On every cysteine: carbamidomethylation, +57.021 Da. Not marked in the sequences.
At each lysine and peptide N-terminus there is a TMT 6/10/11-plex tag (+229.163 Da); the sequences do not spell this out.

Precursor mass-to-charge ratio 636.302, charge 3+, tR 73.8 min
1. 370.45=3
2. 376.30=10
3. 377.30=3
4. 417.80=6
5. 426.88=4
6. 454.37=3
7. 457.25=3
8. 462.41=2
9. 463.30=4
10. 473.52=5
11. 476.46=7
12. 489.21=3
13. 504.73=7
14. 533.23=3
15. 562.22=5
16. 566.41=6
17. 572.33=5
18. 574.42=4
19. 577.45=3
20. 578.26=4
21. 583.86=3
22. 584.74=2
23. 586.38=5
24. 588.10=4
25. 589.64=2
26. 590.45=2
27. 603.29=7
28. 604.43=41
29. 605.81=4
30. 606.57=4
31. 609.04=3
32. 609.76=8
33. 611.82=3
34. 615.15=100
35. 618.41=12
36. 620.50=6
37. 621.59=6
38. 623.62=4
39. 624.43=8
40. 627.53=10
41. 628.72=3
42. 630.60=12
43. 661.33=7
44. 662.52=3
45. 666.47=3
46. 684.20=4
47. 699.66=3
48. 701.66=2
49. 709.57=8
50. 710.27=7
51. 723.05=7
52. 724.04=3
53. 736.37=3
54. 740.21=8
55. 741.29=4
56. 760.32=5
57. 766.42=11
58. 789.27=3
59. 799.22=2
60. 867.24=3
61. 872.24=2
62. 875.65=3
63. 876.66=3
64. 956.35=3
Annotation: 489.21 y3 +WQR, 603.29 y4 +N, 740.21 y5 +H, 562.22 b3 +CTA, 661.33 b4 +V, 760.32 b5 +V, 615.15 y9-H2O^2 or y9-NH3^2, 630.60 prec-H2O^3, 662.52 b4 isotope, 741.29 y5 isotope
Proposed peptide: CTAVVM(ox)EMHNWQR
ID confidence: favoured, 75%
Close rivals: CTAVVMEM(ox)HNWQR (outside chance, 15%)
Source protein: dihydropyrimidine dehydrogenase (NADP(+)) (PAPYR_7651, A0ABQ8UI72) | Species: Paratrimastix pyriformis

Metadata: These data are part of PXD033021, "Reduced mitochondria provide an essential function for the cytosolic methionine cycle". The material is from Paratrimastix pyriformis. Recorded for this sample: material: cells; tmt channels: differential centrifugation subcellular fractions (LOPIT). Cleavage enzyme: trypsin. Acquisition: CID on Orbitrap Fusion. Fragment tolerance: 0.5 m/z.